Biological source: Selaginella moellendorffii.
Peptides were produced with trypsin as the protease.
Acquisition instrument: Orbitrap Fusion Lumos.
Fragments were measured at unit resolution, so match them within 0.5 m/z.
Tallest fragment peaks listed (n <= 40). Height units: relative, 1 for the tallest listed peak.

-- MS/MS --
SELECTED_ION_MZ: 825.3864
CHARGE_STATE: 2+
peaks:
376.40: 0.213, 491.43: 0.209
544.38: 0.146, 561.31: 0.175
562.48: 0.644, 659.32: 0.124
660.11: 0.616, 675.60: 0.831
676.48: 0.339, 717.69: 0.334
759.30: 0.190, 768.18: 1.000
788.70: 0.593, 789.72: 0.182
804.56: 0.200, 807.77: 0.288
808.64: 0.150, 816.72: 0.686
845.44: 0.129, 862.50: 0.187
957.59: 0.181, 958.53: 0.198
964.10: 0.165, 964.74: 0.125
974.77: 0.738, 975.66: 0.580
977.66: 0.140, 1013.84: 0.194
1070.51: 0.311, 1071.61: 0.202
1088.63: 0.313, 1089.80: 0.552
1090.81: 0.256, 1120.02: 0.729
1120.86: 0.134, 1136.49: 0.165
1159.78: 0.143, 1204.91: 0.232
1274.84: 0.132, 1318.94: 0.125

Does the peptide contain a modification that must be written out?
Nope.

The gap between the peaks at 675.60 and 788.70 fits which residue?
The separation is 113.10, consistent with leucine or isoleucine (L/I) at residue mass 113.08.

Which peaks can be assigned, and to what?
376.40 [y3+], 491.43 [y4+], 544.38 [b5-NH3+], 561.31 [b5+], 562.48 [y5+], 659.32 [b6-NH3+], 660.11 [y11++], 675.60 [y6+], 717.69 [y12++], 759.30 [y13-H2O++], 768.18 [y13++], 788.70 [y7+], 789.72 [y7+ M+1], 816.72 [precursor-H2O++], 845.44 [b7-NH3+], 862.50 [b7+], 957.59 [b8-H2O+], 958.53 [b8-NH3+], 974.77 [y8+], 975.66 [y8+ M+1], 1088.63 [b9+], 1089.80 [y9+], 1090.81 [y9+ M+1], 1159.78 [b10+], 1204.91 [y10+], 1274.84 [b11+], 1318.94 [y11+]

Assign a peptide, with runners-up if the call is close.
1) DTDNDDWIIADTKK	almost certain, 99%